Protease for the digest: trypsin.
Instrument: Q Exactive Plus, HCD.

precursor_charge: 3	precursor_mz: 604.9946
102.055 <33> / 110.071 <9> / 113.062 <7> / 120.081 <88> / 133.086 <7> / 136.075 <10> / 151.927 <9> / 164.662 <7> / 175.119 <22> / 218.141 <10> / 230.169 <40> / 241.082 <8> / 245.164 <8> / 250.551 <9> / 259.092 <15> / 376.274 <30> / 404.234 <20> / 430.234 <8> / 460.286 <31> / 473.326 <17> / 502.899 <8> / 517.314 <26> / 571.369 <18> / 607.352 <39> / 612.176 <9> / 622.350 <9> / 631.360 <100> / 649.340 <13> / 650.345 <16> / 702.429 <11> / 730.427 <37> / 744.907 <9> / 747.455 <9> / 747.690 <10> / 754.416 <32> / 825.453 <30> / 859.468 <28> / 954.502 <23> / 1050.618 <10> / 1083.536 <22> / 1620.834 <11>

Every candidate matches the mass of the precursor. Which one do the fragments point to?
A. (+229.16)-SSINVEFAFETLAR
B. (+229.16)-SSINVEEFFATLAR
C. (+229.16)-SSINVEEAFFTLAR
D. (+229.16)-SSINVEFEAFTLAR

Which one? C, (+229.16)-SSINVEEAFFTLAR. In terms of matched b and y ions, the counts are 9 for A, 10 for B, 12 for C and 10 for D.

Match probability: 99%
What each peak is: b4 at 631.360, imm(F) at 120.081, whole tag at 230.169, y5 at 607.352, b5 at 730.427, imm(E) at 102.055, y6 at 754.416, y4 at 460.286, y7 at 825.453, b6 at 859.468, b3 at 517.314, y8 at 954.502, y9 at 1083.536, y1 at 175.119, b2 at 404.234, int EE at 259.092, a5 at 702.429, b13-H2O at 1620.834, int EE-H2O at 241.082